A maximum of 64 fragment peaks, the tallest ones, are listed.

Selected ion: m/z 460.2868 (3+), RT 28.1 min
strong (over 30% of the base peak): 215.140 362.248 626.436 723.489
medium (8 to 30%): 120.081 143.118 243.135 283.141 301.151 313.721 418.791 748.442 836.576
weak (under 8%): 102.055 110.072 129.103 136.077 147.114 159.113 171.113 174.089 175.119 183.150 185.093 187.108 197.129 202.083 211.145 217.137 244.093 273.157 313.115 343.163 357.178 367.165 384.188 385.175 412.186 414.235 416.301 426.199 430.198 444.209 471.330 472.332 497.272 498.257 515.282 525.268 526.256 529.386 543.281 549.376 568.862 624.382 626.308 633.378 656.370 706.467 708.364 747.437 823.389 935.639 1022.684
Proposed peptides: {"LENSVLPPLLKR": "99%"}
Molecular formula: C63H111N17O17
Mass error: +3.0 ppm
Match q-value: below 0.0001
Precursor neutral mass: 1377.839 Da
Peak assignments: 102.055 imm(E), 159.113 SV-28 internal, 174.089 NS-28 internal, 175.119 y1, 183.150 LP-28 internal, 187.108 SV internal, 202.083 NS internal, 211.145 LP internal, 215.140 a2, 243.135 b2, 244.093 EN internal, 283.141 NSV-18 internal, 301.151 NSV internal, 313.721 y5^2, 357.178 b3, 362.248 y6^2, 414.235 NSVL internal, 416.301 y3, 418.791 y7^2, 426.199 b4-18, 430.198 ENSV internal, 444.209 b4, 515.282 a5, 525.268 b5-18, 526.256 b5-17, 529.386 y4, 543.281 b5, 549.376 PPLLK internal, 568.862 y10^2, 624.382 y11-18^2, 626.436 y5, 633.378 y11^2, 656.370 b6, 706.467 y6-17, 723.489 y6, 836.576 y7, 935.639 y8, 1022.684 y9

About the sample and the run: The study covers Nitratidesulfovibrio vulgaris str. Hildenborough and Methanococcus maripaludis S2. Recorded for this sample: treatment: monoculture; material: whole cells; medium: CCMA medium, anaerobic, 37 °C; time: stationary phase. Peptides were generated by digestion with trypsin. Fragmentation was carried out by HCD, with Orbitrap Exploris 480 as the instrument.